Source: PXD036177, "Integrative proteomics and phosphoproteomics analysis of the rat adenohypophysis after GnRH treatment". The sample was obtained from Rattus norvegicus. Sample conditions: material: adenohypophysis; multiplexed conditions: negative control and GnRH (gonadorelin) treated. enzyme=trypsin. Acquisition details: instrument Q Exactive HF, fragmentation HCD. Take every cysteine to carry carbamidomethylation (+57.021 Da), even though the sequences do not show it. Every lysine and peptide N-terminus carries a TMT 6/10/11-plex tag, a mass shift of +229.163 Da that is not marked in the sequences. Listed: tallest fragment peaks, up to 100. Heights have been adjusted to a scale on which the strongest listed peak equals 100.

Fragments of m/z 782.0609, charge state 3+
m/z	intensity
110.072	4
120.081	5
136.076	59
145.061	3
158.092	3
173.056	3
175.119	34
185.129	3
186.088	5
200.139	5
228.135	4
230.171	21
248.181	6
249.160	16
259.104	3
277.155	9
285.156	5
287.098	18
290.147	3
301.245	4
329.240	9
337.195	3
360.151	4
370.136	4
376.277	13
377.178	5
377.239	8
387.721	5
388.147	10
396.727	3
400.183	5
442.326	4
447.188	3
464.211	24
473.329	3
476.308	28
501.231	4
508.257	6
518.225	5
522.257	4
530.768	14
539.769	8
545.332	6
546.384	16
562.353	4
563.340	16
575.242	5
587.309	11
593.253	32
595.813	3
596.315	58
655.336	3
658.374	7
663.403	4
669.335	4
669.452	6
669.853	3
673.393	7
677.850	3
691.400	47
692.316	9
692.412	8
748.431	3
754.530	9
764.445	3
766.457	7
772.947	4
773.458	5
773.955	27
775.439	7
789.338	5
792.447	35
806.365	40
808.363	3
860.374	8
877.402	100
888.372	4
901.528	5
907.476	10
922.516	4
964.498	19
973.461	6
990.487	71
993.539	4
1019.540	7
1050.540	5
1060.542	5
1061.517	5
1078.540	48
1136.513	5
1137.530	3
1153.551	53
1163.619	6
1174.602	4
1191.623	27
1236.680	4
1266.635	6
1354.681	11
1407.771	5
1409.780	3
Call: FVSQTN[Deamidated]GNLYIANVESSDR, probability 0.99
Theoretical neutral mass: 2343.1546 Da
Error: +2.7 ppm
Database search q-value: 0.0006
Protein match: Contactin-1 (Cntn1, Q63198)
Protein positions: 188-206
Protein's organism: Rattus norvegicus
Observed mass: 2343.161 Da
Stretches of unproven order: none
Peaks accounted for: y8 877.40, y9 990.49, imm. Y 136.08, y10 1153.55, b8 1078.54, b4 691.40, y7 806.37, b5 792.45, y1 175.12, y5 593.25, b2 476.31, b9 1191.62, y4 464.21, whole tag 230.17, b7 964.50, int N[Deamidated]GN 287.10, b3 563.34, int LY-CO 249.16, b10 1354.68, b6 907.48, int TN[Deamidated]GN 388.15, y6 692.32, int LY 277.16, b1 377.24, y8-NH3 860.37, b4-H2O 673.39, y9-NH3 973.46, y11 1266.64, b3-H2O 545.33, int N[Deamidated]GNL 400.18, y5-H2O 575.24, y7-NH3 789.34, imm. F 120.08, int GNL 285.16, y3 377.18, b8-NH3 1061.52, int AN 186.09, a8 1050.54, int NL-CO 200.14, a4 663.40, b9-NH3 1174.60, y3-NH3 360.15, int NL 228.14, y2 290.15, y4-NH3 447.19, int IA 185.13, y1-NH3 158.09, int N[Deamidated]G 173.06, int N[Deamidated]G-CO 145.06